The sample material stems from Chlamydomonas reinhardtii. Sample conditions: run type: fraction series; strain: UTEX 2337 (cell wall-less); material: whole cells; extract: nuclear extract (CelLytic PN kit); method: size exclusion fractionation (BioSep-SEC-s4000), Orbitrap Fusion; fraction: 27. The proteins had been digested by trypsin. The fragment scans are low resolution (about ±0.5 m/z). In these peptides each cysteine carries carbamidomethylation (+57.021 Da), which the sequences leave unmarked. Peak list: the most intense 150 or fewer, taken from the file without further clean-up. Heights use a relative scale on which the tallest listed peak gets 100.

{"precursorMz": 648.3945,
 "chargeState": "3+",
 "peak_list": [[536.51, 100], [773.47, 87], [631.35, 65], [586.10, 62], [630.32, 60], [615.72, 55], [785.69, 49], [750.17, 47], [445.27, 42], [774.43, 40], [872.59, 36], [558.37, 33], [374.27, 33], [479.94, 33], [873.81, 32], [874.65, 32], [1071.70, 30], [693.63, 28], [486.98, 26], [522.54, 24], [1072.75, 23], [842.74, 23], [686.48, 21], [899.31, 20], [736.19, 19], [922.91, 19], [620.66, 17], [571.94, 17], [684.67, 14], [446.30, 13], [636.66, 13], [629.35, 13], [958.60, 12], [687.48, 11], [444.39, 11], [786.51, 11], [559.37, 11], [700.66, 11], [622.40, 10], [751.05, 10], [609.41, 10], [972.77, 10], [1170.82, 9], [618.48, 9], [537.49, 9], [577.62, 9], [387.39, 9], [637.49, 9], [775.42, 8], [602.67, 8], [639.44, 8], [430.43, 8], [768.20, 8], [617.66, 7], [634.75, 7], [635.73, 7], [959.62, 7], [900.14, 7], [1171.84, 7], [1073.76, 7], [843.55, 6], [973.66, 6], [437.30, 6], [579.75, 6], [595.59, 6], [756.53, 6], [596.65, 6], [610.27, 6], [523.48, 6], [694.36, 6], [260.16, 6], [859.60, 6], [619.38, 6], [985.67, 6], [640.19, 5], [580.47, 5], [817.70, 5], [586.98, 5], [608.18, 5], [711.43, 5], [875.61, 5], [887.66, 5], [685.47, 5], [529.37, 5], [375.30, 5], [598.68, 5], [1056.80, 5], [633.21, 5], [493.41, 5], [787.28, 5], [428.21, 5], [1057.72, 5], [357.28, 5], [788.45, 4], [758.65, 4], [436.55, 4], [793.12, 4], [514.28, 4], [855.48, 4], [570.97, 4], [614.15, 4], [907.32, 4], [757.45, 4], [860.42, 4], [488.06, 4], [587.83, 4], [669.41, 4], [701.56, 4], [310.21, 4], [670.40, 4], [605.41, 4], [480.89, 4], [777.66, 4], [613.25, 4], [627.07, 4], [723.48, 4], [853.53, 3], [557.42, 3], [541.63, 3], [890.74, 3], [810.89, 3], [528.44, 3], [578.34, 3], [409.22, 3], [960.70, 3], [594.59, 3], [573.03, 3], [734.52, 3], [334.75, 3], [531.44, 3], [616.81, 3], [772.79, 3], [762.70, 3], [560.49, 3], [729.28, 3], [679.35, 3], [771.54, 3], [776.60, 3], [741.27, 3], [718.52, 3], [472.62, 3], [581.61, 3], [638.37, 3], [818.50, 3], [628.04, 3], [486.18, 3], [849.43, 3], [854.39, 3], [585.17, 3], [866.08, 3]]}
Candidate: VPLVVHLEALVSQLANLK - confident, 99%
Modifications: none | Error: +0.1 ppm | Matched intensity: 53% | Bonds covered: 13 of 17 | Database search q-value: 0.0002 | From protein: Uncharacterized protein (CHLRE_09g394350v5, A0A2K3DDA3) | Position in protein: 1141-1158 | Species: Chlamydomonas reinhardtii
Identified fragments:
b10++: 536.51
y7: 773.47
b11++: 586.10
y17+++: 615.72
b15++: 785.69
b14++: 750.17
y4: 445.27
y7 isotope: 774.43
y8: 872.59
y5: 558.37
y3: 374.27
b9++: 479.94
b10: 1071.70
b13++: 693.63
b10 isotope: 1072.75
b16++: 842.74
y6: 686.48
b17++: 899.31
y17++: 922.91
b13-H2O++: 684.67
y4 isotope: 446.30
b12++: 629.35
b9: 958.60
y6 isotope: 687.48
b8++: 444.39
y5 isotope: 559.37
b11: 1170.82
y7++: 387.39
b9 isotope: 959.62
b11 isotope: 1171.84
y2: 260.16
y9: 985.67
b8: 887.66
y3 isotope: 375.30
b3: 310.21
b4: 409.22